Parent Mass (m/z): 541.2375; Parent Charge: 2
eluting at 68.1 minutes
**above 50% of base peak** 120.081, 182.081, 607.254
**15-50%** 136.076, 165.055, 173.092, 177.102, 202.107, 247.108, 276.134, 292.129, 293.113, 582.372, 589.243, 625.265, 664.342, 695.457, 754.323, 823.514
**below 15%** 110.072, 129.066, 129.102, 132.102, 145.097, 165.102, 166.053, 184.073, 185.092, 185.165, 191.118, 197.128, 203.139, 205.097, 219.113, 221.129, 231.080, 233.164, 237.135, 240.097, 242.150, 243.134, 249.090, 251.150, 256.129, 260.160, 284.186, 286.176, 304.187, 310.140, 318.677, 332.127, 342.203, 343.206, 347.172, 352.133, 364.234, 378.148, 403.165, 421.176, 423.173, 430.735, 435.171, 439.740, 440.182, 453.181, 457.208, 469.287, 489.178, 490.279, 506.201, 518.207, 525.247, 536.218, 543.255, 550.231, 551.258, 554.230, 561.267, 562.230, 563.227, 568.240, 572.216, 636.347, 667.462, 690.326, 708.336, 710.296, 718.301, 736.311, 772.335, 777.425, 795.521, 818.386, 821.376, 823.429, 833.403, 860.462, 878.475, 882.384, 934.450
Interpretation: GFM(+15.99)TTAFQY
Probability correct: 99%
PTMs: oxidation on M3
Molecular formula: C50H68N10O15S
Calculated mass: 1080.4586 Da
Precursor mass error: +1.7 ppm
Matched intensity: 52%
Backbone bonds with an ion: 7 of 8
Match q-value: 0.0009
Source protein: Cathepsin S (CTSS, P25774)
Residues: 183-191
Order not shown by the fragments: G1-F2
Peak identities: 182.081 [y1] | 310.140 [y2] | 457.208 [y3] | 205.097 [b2] | 352.133 [b3] | 453.181 [b4] | 554.230 [b5] | 625.265 [b6] | 772.335 [b7] | 292.129 [y2-H2O] | 293.113 [y2-NH3] | 440.182 [y3-NH3] | 435.171 [b4-H2O] | 536.218 [b5-H2O] | 561.267 [b6-CH4SO] | 607.254 [b6-H2O] | 708.336 [b7-CH4SO] | 754.323 [b7-H2O] | 882.384 [b8-H2O] | 177.102 [a2] | 145.097 [int TA-CO] | 173.092 [int TA] | 191.118 [int AF-CO] | 219.113 [int AF] | 231.080 [int M(+15.99)T-H2O] | 249.090 [int M(+15.99)T] | 276.134 [int FQ] | 347.172 [int AFQ] | 421.176 [int M(+15.99)TTA] | 120.081 [F immonium] | 136.076 [Y immonium]

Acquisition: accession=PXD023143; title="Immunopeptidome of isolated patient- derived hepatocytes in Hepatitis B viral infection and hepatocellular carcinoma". The biological source of the sample is Homo sapiens. Sample conditions: extract: HLA-I bound peptides (immunoprecipitation). No enzymatic digestion preceded the measurement of these peptides. Instrument: Orbitrap Fusion Lumos (fragmentation by HCD).